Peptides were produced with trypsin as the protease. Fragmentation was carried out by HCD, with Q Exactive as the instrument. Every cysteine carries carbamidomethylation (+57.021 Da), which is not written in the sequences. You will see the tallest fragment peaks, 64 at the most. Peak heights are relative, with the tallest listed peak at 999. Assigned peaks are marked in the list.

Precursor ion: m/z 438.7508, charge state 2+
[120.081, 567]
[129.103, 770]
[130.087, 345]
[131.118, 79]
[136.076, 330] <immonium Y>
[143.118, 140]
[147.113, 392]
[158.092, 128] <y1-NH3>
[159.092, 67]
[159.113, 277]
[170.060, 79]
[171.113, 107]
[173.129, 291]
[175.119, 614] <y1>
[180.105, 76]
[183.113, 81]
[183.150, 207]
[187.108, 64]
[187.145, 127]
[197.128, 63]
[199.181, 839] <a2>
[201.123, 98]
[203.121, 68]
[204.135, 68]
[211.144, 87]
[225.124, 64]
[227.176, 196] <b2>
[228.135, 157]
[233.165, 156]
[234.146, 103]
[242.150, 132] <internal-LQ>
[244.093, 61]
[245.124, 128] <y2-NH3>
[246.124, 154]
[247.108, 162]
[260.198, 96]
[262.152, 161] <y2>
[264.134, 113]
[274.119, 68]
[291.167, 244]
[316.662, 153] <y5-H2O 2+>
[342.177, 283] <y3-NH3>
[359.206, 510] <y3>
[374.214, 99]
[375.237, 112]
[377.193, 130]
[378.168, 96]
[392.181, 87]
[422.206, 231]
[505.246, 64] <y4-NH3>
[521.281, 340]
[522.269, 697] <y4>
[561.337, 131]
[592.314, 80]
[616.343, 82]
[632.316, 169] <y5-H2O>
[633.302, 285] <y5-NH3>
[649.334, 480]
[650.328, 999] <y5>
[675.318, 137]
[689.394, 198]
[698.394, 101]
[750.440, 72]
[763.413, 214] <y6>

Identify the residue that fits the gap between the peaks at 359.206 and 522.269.
That is a gap of 163.063, so it matches tyrosine (Y) (residue mass 163.063).

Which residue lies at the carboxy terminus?
R (arginine).

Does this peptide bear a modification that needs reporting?
No, nothing to report.

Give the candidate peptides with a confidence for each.
1. LLQYPSR (99%)

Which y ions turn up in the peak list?
y1, y2, y3, y4, y5 and y6.

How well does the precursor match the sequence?
With a calculated m/z of 438.7505, the error comes to +0.6 ppm.